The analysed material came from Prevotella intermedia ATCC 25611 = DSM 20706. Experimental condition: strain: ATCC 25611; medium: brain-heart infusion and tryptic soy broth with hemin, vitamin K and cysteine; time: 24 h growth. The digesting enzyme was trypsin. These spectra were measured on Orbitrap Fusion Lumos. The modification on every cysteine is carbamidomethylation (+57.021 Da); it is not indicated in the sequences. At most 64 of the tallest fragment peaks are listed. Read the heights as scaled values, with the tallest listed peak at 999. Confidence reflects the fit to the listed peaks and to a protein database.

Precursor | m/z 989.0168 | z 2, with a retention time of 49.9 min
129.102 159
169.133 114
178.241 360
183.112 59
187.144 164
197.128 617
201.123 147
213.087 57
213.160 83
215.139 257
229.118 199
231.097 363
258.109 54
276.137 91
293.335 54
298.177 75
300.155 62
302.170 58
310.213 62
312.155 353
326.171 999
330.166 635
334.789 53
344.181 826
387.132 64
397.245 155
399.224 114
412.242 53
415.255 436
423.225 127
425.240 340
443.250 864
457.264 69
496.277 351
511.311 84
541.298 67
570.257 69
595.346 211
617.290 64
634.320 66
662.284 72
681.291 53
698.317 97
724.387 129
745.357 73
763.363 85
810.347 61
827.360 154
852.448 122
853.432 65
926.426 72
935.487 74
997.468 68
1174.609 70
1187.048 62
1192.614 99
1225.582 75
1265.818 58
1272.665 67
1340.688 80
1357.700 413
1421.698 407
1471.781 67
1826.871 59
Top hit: ITEVIPVDLAVEQM(+15.99)KEF
Chance of being right: 0.99
Elemental formula: C89H145N19O29S; Theoretical neutral mass: 1976.0176 Da; Matched intensity: 77%; Backbone bonds with an ion: 11 of 16; Measured neutral mass: 1976.019 Da; Termini: one end was not made by the enzyme
Assigned peaks:
mz,ion
187.14,a2
197.13,b2-H2O
201.12,internal EV-CO
213.09,internal TE-H2O
213.16,internal VI
215.14,b2
229.12,internal EV
231.10,internal TE
258.11,internal EQ
276.14,internal M(+15.99)K
300.16,internal DLA
310.21,internal VIP
312.16,internal PVD
326.17,b3-H2O
330.17,internal TEV
344.18,b3
399.22,internal VDLA
415.26,a4
423.23,y3
425.24,b4-H2O
443.25,b4
496.28,internal PVDLA
570.26,y4
595.35,internal PVDLAV
634.32,y5-CH4SO
681.29,y5-NH3
698.32,y5
763.36,y6-CH4SO
827.36,y6
926.43,y7
997.47,y8
1225.58,y10
1357.70,y12-CH4SO
1421.70,y12